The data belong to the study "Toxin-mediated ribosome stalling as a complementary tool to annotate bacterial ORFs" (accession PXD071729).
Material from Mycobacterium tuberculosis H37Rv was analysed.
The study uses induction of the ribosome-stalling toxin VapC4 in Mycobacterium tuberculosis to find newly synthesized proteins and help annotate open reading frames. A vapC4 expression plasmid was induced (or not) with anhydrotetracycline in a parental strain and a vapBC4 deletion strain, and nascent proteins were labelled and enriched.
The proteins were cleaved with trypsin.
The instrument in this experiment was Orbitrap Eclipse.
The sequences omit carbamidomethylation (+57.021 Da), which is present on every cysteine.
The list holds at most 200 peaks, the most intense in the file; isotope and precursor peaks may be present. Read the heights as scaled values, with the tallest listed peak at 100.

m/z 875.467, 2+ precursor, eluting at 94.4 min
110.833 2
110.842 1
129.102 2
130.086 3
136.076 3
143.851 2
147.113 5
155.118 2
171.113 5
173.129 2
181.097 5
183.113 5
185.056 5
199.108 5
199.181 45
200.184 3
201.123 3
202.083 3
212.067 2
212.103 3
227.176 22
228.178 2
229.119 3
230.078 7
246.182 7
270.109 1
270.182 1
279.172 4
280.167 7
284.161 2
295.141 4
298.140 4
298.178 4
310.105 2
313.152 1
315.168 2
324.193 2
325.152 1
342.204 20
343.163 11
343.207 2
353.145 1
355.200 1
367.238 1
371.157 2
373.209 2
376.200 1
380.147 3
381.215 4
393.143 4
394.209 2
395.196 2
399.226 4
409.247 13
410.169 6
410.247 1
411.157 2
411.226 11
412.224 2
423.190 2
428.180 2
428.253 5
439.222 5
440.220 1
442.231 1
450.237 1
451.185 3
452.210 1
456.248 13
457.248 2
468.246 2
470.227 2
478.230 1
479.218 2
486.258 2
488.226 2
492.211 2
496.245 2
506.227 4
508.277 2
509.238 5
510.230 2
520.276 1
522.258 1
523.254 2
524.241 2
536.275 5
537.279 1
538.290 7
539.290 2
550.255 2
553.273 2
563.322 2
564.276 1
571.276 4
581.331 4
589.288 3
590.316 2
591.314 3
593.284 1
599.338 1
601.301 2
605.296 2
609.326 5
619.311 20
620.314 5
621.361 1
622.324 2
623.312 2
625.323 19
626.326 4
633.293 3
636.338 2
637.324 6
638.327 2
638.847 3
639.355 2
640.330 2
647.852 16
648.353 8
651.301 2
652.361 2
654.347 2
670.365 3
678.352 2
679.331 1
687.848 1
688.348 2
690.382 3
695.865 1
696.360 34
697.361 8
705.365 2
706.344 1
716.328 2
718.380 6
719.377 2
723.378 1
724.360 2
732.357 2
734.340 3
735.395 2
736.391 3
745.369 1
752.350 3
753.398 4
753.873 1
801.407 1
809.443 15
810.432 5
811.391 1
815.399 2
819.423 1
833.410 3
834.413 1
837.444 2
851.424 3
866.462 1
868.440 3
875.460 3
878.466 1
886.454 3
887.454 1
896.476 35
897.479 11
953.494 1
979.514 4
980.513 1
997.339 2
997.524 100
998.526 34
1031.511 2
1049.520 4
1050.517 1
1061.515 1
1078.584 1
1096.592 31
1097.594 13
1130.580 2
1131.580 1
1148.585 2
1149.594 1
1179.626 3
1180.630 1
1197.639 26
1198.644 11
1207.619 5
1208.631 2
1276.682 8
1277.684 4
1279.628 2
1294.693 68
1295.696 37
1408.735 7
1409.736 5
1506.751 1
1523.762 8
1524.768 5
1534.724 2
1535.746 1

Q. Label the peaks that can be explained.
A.
147.11,y1 +K
246.18,y2 +V
409.25,y3 +Y
538.29,y4 +E
625.32,y5 +S
696.36,y6 +A
809.44,y7 +I
896.48,y8 +S
997.52,y9 +T
1096.59,y10 +V
1197.64,y11 +T
1294.69,y12 +P
647.85,y12++
1408.74,y13 +N
1523.76,y14 +D
227.18,b2 +LL
342.20,b3 +D
456.25,b4 +N
654.35,b6 +PT
129.10,y1-H2O
130.09,y1-NH3
520.28,y4-H2O
678.35,y6-H2O
679.33,y6-NH3
878.47,y8-H2O
979.51,y9-H2O
1078.58,y10-H2O
1179.63,y11-H2O
590.32,y11-H2O++
1276.68,y12-H2O
638.85,y12-H2O++
695.87,y13-H2O++
1506.75,y14-NH3
753.87,y14-NH3++
324.19,b3-H2O
439.22,b4-NH3
536.28,b5-NH3
636.34,b6-H2O
637.32,b6-NH3
736.39,b7-NH3
837.44,b8-NH3
199.18,a2
428.25,a4
866.46,prec-H2O++
171.11,PT-CO internal
173.13,TV-CO internal
181.10,PT-H2O internal
183.11,TV-H2O internal
199.11,PT internal
201.12,TV internal
202.08,DN-CO internal
212.10,NP internal
229.12,LD internal
230.08,DN internal
280.17,PTV-H2O internal
295.14,NPT-H2O internal
298.18,PTV internal
313.15,NPT internal
343.16,LDN internal
373.21,TSIA internal
380.15,SEY internal
399.23,PTVT internal
428.18,DNPT internal
451.19,ASEY internal
479.22,SEYV internal
486.26,PTVTS internal
599.34,PTVTSI internal
136.08,imm(Y)
200.18,a2 iso1
228.18,b2 iso1
343.21,b3 iso1
410.25,y3 iso1
457.25,b4 iso1
537.28,b5-NH3 iso1
539.29,y4 iso1
626.33,y5 iso1
638.33,b6-NH3 iso1
648.35,y12++ iso1
697.36,y6 iso1
897.48,y8 iso1
980.51,y9-H2O iso1
998.53,y9 iso1
1097.59,y10 iso1
1180.63,y11-H2O iso1
1198.64,y11 iso1
1277.68,y12-H2O iso1
1295.70,y12 iso1
1409.74,y13 iso1
1524.77,y14 iso1

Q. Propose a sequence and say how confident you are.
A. LLDNPTVTSIASEYVK
Est. probability: 0.99